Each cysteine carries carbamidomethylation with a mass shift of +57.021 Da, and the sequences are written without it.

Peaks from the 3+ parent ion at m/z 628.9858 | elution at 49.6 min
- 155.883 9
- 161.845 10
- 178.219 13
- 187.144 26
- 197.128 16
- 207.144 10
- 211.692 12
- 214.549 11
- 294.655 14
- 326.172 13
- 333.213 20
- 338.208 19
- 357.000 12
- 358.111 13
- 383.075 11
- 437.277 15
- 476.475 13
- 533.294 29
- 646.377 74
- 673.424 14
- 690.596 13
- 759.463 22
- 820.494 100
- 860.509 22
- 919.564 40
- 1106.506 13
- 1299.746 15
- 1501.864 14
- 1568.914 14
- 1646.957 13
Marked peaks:
- y5, 533.294
- y6 +I, 646.377
- y7 +L, 759.463
Best match: EGYFVIGMDNLITGDLK
Conf.: tentative, 60%
Measured neutral mass: 1883.936 Da

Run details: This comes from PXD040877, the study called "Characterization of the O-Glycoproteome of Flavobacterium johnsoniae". This sample is of Flavobacterium johnsoniae UW101 origin. Sample details: strain: UW101; extract: SDS-PAGE gel bands, trypsin digest. Enzymatic digestion was performed using trypsin. The experiment used Orbitrap Fusion Lumos as its mass spectrometer.